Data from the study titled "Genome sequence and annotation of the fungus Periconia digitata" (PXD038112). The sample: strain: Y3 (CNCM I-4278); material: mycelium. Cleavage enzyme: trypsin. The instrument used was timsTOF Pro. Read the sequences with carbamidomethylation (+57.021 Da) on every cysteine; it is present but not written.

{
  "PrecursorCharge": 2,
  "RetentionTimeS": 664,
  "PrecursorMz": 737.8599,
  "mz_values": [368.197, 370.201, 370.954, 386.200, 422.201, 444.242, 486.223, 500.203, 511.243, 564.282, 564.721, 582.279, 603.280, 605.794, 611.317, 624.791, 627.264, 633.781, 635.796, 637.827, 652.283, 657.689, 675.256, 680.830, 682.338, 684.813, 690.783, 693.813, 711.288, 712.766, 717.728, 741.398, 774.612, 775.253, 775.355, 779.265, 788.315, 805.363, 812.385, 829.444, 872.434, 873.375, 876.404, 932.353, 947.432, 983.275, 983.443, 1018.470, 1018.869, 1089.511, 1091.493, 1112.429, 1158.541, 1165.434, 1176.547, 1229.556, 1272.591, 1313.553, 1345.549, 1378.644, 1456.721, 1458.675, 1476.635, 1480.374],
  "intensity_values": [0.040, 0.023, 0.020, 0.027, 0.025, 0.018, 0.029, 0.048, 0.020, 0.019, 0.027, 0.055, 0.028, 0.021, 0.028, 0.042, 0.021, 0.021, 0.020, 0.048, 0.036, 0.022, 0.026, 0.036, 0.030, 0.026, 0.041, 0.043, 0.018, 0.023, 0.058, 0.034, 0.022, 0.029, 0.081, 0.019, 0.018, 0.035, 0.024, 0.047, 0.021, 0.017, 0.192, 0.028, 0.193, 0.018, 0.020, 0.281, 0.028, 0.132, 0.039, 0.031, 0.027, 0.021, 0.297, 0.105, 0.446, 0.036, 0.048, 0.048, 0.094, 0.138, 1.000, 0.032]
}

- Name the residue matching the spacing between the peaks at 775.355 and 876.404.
  That is a gap of 101.049, so it matches threonine (T) (residue mass 101.048).

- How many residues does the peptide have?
  Residue count: 14.

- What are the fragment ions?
  y6 = 775.355, y7 = 876.404, y8 = 947.432, y9 = 1018.470, y10 = 1089.511, y11 = 1176.547, y13++ = 680.830, b4 = 386.200, y11-H2O = 1158.541, y12-H2O = 1229.556, b4-H2O = 368.197, b6-NH3 = 511.243, b7-NH3 = 582.279, b8-H2O = 682.338, b9-NH3 = 812.385, QEQN internal = 500.203

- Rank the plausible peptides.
  1. NLASAAATEQEQNK - 99%

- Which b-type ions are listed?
  b4.